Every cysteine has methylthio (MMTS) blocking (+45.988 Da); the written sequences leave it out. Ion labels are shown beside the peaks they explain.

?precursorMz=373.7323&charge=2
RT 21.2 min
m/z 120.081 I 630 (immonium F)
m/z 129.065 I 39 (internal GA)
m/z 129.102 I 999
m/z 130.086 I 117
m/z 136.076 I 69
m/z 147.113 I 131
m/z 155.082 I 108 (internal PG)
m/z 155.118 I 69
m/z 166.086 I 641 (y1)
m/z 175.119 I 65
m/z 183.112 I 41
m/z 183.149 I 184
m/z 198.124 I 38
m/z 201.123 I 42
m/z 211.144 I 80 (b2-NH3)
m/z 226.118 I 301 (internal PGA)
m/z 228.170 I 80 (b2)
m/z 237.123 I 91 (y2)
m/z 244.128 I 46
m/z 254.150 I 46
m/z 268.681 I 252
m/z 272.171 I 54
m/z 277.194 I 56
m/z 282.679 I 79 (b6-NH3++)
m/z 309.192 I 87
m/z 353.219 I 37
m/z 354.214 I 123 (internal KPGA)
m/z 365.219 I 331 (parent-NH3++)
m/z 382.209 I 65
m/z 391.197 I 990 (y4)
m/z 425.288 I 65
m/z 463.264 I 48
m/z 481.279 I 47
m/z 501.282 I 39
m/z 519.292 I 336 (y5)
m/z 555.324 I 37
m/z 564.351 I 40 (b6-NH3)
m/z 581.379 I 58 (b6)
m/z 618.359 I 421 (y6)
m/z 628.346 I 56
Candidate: KVKPGAF
Probability: 0.99
Other candidates: none in contention
Calculated mass: 745.4487 Da
Bond coverage: 5 of 6
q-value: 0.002
Precursor neutral mass: 745.450 Da
Residues whose order the peaks leave open: P4-G5

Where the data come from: Sample species: Marchantia polymorpha. Protease: trypsin. Instrument: Orbitrap Exploris 480; fragmentation: HCD.